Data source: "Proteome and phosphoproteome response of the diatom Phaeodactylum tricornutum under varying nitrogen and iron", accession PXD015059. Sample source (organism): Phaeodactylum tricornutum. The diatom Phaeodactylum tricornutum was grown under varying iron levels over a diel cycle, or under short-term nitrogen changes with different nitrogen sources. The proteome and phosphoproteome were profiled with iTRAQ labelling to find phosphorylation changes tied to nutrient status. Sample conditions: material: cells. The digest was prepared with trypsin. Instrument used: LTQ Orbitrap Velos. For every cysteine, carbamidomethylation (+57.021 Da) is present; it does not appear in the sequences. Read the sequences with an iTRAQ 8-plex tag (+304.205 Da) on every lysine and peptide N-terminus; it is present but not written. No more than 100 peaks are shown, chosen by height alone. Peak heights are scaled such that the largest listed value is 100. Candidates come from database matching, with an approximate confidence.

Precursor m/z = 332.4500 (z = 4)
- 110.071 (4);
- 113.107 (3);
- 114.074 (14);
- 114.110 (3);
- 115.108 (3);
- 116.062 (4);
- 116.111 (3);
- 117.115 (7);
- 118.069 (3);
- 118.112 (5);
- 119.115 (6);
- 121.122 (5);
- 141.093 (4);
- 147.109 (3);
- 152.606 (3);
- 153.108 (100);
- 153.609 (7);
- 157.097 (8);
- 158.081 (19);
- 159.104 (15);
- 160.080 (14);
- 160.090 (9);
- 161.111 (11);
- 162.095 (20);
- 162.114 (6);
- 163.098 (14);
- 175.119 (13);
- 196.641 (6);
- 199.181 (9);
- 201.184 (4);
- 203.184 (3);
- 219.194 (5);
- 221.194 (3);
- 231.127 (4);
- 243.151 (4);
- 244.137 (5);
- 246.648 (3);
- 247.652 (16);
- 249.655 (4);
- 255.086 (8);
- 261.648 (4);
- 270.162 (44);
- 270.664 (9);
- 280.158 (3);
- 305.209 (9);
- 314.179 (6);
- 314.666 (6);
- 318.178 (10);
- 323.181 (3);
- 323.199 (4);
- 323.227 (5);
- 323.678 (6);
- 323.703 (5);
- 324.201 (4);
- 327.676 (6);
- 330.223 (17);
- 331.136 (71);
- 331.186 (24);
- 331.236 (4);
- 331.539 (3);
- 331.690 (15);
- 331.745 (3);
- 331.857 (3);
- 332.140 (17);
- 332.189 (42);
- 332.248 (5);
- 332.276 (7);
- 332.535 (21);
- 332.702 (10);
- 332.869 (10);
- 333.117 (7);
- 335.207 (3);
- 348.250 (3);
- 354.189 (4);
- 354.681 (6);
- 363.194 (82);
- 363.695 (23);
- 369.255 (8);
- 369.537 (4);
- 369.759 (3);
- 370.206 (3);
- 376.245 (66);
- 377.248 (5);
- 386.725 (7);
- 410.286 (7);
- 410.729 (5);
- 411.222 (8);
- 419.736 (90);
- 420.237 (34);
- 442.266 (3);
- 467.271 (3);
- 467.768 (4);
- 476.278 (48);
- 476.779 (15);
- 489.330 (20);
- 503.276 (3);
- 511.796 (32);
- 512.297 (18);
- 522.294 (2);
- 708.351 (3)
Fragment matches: 175.119 y1; 270.162 y4 2+; 327.676 y5 2+; 363.194 y6 2+; 419.736 y7 2+; 280.158 y7 3+; 476.278 y8 2+; 376.245 b1; 489.330 b2; 522.294 y4-NH3; 261.648 y4-NH3 2+; 708.351 y6-NH3; 354.189 y6-H2O 2+; 354.681 y6-NH3 2+; 410.729 y7-H2O 2+; 411.222 y7-NH3 2+; 467.271 y8-H2O 2+; 467.768 y8-NH3 2+; 110.071 imm. H; 113.107 tag reporter; 114.110 tag reporter; 115.108 tag reporter; 116.111 tag reporter; 117.115 tag reporter; 118.112 tag reporter; 119.115 tag reporter; 121.122 tag reporter; 270.664 y4 2+ M+1; 363.695 y6 2+ M+1; 377.248 b1 M+1; 420.237 y7 2+ M+1; 476.779 y8 2+ M+1
Best match: ALIADHARR (highly likely)
Calculated monoisotopic mass: 1325.7835 Da
Explained intensity: 42%
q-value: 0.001
Protein: Uncharacterized protein (PHATRDRAFT_48785, B7G8D1)
Observed mass: 1325.771 Da
Order not fixed by the main ion series: H6-R8